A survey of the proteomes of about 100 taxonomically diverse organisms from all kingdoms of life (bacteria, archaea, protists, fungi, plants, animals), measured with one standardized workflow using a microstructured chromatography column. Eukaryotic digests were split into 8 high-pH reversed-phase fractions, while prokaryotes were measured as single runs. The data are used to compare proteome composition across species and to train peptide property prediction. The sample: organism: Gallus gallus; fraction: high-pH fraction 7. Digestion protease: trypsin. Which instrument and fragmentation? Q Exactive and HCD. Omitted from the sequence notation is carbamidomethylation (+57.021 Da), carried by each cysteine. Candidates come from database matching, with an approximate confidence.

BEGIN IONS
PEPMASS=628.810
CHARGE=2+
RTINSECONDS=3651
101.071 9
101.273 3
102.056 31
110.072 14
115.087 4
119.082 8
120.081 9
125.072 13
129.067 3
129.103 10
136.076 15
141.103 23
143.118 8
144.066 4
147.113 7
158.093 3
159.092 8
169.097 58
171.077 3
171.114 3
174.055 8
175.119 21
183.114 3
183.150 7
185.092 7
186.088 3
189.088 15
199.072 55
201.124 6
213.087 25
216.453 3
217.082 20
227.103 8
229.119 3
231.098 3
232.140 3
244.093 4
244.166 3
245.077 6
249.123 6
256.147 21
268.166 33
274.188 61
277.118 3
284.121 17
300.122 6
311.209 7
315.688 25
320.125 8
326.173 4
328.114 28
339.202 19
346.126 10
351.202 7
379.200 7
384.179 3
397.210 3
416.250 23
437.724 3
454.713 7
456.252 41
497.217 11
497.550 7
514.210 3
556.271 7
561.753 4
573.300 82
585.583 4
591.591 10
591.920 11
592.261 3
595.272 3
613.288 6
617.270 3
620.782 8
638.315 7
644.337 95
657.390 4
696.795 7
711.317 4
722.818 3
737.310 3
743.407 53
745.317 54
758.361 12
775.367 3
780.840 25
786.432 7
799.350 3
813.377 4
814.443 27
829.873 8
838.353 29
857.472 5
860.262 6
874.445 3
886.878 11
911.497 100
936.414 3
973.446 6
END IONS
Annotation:
175.119	y1+ +R
274.188	y2+ +V
573.300	y5+ +PSD
644.337	y6+ +A
743.407	y7+ +V
814.443	y8+ +A
911.497	y9+ +P
456.252	y9++
217.082	b2+ +DT
346.126	b3+ +E
514.210	b5+ +PA
613.288	b6+ +V
158.093	y1-NH3+
556.271	y5-NH3+
199.072	b2-H2O+
328.114	b3-H2O+
595.272	b6-H2O+
189.088	a2+
141.103	internal PA-CO
143.118	internal AV-CO
169.097	internal PA
171.114	internal AV
185.092	internal PS
213.087	internal TE-H2O
227.103	internal EP
231.098	internal TE
268.166	internal PAV
300.122	internal PSD
339.202	internal PAVA
397.210	internal EPAV
102.056	Imm-E
Best match: DTEPAVAPSDVR (high)
Calculated monoisotopic mass: 1255.6044 Da
Organism: Gallus gallus
Stretches of unproven order: D1-T2, P8-D10